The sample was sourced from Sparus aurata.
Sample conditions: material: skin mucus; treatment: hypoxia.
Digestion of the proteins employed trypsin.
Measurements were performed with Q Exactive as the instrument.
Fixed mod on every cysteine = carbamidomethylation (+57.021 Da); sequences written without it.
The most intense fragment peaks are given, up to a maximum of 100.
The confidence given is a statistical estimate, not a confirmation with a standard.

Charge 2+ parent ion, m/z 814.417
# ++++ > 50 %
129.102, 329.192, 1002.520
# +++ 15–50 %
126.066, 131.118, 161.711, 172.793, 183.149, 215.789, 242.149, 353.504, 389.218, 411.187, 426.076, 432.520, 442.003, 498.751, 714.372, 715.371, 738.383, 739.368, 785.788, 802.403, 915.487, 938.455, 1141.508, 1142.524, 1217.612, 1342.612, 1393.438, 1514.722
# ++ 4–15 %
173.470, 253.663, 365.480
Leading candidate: AEPLSQSLSPVEGASR
Confidence: 0.90
Modified residues: none
Peak annotations:
715.371  y7
802.403  y8
915.487  y9
1002.520  y10
1217.612  y12
714.372  y14++